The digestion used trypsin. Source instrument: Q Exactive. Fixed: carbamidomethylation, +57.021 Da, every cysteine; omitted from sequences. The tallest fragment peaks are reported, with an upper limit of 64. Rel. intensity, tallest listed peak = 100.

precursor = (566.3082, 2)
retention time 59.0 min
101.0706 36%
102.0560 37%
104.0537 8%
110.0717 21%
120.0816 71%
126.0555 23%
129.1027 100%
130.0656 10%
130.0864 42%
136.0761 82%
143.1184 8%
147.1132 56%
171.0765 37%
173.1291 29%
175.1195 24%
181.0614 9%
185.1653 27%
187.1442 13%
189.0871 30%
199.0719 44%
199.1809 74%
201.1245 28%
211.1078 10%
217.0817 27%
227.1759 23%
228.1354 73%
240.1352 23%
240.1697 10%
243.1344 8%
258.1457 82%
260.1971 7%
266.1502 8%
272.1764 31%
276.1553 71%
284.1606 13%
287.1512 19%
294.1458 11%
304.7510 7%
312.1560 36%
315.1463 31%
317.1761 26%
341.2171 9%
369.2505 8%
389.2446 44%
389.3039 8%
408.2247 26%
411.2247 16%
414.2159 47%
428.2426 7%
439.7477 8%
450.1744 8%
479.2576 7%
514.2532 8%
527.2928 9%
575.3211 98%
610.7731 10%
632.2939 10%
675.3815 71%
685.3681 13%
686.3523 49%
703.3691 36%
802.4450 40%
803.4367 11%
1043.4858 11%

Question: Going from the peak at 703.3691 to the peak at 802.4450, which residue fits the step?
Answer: Between the peaks lies a gap of 99.0759, matching valine (V), for which the residue mass is 99.0684.

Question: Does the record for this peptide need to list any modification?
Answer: Nope.

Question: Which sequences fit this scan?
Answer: ESIVQWIEK (very high, 99%)

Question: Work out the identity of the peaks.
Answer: 129.1027 [y1-H2O], 575.3211 [y4], 258.1457 [y2-H2O], 276.1553 [y2], 147.1132 [y1], 686.3523 [y5-NH3], 414.2159 [int VQW], 389.2446 [y3], 199.0719 [b2-H2O], 130.0864 [y1-NH3], 802.4450 [y6], 102.0560 [a1], 703.3691 [y5], 101.0706 [imm Q], 312.1560 [b3-H2O], 189.0871 [a2], 217.0817 [b2], 411.2247 [b4-H2O], 685.3681 [y5-H2O], 341.2171 [int IVQ]

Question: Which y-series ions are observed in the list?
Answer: y1, y2, y3, y4, y5 and y6.